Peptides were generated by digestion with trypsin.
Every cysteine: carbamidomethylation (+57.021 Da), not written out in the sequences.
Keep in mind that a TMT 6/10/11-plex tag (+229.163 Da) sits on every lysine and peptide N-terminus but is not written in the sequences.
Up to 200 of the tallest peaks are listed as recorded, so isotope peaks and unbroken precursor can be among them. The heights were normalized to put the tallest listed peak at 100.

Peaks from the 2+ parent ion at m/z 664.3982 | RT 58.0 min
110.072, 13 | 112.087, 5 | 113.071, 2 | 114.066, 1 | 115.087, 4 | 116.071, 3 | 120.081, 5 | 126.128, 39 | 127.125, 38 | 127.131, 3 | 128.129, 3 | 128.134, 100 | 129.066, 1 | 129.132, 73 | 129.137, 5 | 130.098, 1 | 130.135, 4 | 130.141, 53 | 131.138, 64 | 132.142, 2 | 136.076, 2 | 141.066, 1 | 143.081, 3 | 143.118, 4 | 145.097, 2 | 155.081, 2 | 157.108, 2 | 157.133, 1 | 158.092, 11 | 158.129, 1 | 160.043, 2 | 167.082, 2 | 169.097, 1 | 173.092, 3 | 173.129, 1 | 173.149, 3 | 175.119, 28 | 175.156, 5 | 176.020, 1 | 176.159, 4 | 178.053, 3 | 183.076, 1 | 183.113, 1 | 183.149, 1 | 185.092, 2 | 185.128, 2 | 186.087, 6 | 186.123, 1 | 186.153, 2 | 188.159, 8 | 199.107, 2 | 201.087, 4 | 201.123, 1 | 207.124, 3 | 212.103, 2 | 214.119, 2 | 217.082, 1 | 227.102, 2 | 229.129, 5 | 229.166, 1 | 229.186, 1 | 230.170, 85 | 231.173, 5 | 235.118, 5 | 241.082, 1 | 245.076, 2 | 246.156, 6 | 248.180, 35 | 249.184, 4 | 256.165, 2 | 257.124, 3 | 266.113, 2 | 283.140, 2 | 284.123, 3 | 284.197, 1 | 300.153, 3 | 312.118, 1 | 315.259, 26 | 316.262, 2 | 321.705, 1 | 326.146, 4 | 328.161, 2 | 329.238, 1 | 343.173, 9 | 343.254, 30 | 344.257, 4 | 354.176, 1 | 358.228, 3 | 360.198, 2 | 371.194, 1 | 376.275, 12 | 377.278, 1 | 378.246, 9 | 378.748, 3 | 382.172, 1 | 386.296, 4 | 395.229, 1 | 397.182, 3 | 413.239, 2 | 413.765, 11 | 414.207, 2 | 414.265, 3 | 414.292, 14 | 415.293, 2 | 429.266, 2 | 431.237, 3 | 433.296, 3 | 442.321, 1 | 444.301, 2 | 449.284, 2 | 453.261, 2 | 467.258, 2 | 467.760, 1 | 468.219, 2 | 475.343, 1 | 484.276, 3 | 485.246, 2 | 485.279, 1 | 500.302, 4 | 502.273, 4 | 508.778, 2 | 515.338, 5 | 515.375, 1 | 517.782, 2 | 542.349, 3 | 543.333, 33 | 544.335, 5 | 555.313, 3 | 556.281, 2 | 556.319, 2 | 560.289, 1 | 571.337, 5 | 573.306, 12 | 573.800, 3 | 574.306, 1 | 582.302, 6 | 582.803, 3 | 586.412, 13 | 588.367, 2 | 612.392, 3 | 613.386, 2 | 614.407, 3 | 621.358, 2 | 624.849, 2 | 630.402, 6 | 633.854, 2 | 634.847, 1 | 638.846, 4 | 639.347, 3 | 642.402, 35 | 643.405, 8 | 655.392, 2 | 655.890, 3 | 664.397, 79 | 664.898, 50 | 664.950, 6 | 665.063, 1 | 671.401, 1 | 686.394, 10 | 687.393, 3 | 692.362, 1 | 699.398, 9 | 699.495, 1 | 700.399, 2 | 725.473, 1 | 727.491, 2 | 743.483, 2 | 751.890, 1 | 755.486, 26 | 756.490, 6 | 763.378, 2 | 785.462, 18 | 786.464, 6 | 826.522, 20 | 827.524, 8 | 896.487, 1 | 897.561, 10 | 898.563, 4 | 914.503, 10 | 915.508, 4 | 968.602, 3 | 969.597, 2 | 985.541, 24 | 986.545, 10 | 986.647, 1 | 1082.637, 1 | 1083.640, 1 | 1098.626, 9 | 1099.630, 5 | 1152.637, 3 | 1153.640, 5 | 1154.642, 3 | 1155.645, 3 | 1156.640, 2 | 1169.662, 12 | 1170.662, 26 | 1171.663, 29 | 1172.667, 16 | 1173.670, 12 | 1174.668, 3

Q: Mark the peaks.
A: 175.119 = y1 +R; 246.156 = y2 +A; 360.198 = y3 +N; 431.237 = y4 +A; 502.273 = y5 +A; 573.306 = y6 +A; 686.394 = y7 +L; 785.462 = y8 +V; 914.503 = y9 +E; 985.541 = y10 +A; 343.254 = b1 +L; 414.292 = b2 +A; 543.333 = b3 +E; 642.402 = b4 +V; 755.486 = b5 +L; 826.522 = b6 +A; 897.561 = b7 +A; 968.602 = b8 +A; 1082.637 = b9 +N; 157.108 = y1-H2O; 158.092 = y1-NH3; 229.129 = y2-NH3; 343.173 = y3-NH3; 414.207 = y4-NH3; 485.246 = y5-NH3; 556.281 = y6-NH3; 896.487 = y9-H2O; 315.259 = a1; 386.296 = a2; 515.338 = a3; 614.407 = a4; 727.491 = a5; 655.392 = precursor-H2O²⁺; 655.890 = precursor-NH3²⁺; 664.397 = precursor²⁺; 115.087 = internal AA-CO; 143.081 = internal AA; 157.133 = internal LA-CO; 173.092 = internal AE-CO; 183.076 = internal AE-H2O; 185.128 = internal LA; 186.087 = internal AN; 201.087 = internal AE; 214.119 = internal AAA; 256.165 = internal LAA; 257.124 = internal AAN; 284.197 = internal VLA; 300.153 = internal AEV; 328.161 = internal AAAN; 413.239 = internal AEVL; 112.087 = immonium R-NH3; 230.170 = whole tag; 126.128 = reporter ion; 127.125 = reporter ion; 127.131 = reporter ion; 128.129 = reporter ion; 128.134 = reporter ion; 129.132 = reporter ion; 129.137 = reporter ion; 130.135 = reporter ion; 130.141 = reporter ion; 131.138 = reporter ion; 132.142 = reporter ion+i; 231.173 = whole tag+i; 316.262 = a1+i; 344.257 = b1+i; 415.293 = b2+i; 544.335 = b3+i; 574.306 = y6+i; 643.405 = b4+i; 664.898 = precursor²⁺+i; 687.393 = y7+i; 756.490 = b5+i; 786.464 = y8+i; 827.524 = b6+i; 898.563 = b7+i; 915.508 = y9+i; 986.545 = y10+i; 1083.640 = b9+i

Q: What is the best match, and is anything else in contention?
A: LAEVLAAANAR
How sure: 99%

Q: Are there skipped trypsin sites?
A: No site was missed.

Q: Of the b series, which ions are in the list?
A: b1, b2, b3, b4, b5, b6, b7, b8 and b9.

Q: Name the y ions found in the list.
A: y1, y2, y3, y4, y5, y6, y7, y8, y9 and y10.

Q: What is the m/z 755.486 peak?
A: It is b5 at m/z 755.486: the first 5 residues (LAEVL), charge 1+.